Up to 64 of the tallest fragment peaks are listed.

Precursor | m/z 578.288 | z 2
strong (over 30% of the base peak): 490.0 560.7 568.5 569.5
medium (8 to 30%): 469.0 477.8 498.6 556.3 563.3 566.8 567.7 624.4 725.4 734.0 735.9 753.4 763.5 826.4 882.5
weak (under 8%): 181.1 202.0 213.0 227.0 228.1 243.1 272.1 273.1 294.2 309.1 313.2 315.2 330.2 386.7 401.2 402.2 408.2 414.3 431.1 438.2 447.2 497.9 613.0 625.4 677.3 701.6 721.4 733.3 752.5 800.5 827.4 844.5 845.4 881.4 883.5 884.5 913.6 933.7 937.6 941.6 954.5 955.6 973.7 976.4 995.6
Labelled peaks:
y_1 181.1
y_2 294.2
y_3 408.2
y_5 624.4
y_6 725.4
y_7 826.4
y_8 954.5
y_8^2 477.8
b_2 202.0
b_3 330.2
b_4 431.1
y_8-H2O^2 469.0
b_3-NH3 313.2
b_4-NH3 414.3
b_8-NH3 845.4
precursor-H2O^2 569.5
y_5 13C 625.4
y_7 13C 827.4
y_8 13C 955.6
Candidate peptides:
#1 SNQTTTDNLR[Label:13C(6)] | 99%
Mods: a heavy SILAC label on R10 | Elemental formula: C38[13C]6H76N16O20 | Taxon: Homo sapiens | Stretches of unproven order: S1-N2, T6-D7

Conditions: The biological material was derived from Homo sapiens. Conditions of this sample: strain: Flp-In T-REx 293; material: cells; time: 3 h induction. The sample was digested using trypsin. The measurements were made on LTQ Orbitrap Elite. Fragment m/z values are accurate only to about 0.5.